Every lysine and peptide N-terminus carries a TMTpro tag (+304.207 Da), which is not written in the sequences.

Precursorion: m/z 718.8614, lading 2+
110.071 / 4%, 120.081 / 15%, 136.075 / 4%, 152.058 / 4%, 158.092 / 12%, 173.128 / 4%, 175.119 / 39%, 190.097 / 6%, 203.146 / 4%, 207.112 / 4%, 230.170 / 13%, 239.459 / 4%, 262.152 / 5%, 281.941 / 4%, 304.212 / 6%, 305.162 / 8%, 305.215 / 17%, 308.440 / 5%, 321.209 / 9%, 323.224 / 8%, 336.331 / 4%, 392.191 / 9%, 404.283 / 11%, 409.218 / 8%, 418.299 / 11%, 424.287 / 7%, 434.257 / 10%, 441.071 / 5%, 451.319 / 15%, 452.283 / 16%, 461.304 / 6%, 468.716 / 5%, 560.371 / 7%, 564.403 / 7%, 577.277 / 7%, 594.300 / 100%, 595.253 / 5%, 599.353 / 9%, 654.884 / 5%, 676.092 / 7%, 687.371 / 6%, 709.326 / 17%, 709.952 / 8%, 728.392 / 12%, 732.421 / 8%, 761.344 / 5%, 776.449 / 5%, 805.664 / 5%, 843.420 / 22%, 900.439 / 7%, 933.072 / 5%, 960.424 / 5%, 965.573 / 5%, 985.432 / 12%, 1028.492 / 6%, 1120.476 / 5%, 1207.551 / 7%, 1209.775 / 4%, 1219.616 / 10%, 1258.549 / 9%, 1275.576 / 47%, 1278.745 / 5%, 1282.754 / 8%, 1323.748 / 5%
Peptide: FFEDGQSFR [0.99]
Molecular formula: C60[13C]7H94N14[15N]2O19
Monoisotopic mass: 1435.7057 Da
Cleavages seen: 7 of 8
Protein match: Adhesion G protein-coupled receptor E1 (Adgre1, Q61549)
Protein's organism: Mus musculus
Measured neutral mass: 1435.708 Da
Residues whose order the peaks leave open: S7-F8
Peak assignments: y1+ = 175.119; y3+ = 409.218; y5+ = 594.300; y6+ = 709.326; y8+ = 985.432; b1+ = 452.283; b2+ = 599.353; b3+ = 728.392; b4+ = 843.420; b5+ = 900.439; b6+ = 1028.492; y1-NH3+ = 158.092; y2-NH3+ = 305.162; y3-NH3+ = 392.191; y5-NH3+ = 577.277; a1+ = 424.287; F immonium = 120.081; whole tag = 305.215

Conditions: The sample was sourced from Mus musculus. Sample conditions: strain: C57BL/6J; genotype: wild type; mixed in run: ages 6, 15, 24 and 30 months. Digested with trypsin. These spectra were measured on Orbitrap Fusion Lumos.